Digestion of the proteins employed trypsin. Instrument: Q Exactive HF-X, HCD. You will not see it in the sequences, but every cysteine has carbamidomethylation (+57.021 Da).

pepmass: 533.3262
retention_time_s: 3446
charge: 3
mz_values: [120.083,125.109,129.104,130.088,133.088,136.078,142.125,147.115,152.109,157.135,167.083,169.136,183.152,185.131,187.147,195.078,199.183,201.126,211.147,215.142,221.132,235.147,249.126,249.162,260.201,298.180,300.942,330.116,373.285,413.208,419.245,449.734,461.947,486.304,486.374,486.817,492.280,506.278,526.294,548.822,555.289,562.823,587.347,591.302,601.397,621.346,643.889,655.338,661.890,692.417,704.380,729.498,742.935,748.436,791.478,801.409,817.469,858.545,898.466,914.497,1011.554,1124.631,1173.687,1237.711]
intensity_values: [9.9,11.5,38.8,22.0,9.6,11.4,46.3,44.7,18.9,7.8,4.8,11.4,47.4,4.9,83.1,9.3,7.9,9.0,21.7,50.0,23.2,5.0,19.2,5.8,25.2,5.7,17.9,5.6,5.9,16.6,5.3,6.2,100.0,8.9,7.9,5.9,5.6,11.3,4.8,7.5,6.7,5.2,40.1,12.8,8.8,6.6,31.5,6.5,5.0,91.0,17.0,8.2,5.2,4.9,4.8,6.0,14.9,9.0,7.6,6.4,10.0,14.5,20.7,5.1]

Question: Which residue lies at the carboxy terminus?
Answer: Lysine [K].

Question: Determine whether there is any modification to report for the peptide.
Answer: No, there is none to report.

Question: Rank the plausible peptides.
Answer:
1) LTPLSDLEKDIIIK, probability 0.99

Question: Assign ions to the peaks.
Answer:
y1-H2O: 129.104
y1-NH3: 130.088
y1: 147.115
internal-PL-CO: 183.152
y3²⁺: 187.147
internal-LS: 201.126
internal-PL: 211.147
b2: 215.142
y2: 260.201
internal-PLS: 298.180
y3: 373.285
internal-PLSD: 413.208
y12³⁺: 461.947
y4: 486.374
internal-PLSDL: 526.294
y10²⁺: 587.347
y5: 601.397
y11²⁺: 643.889
internal-PLSDLE: 655.338
y12²⁺: 692.417
y6: 729.498
y13²⁺: 742.935
y7: 858.545
y10: 1173.687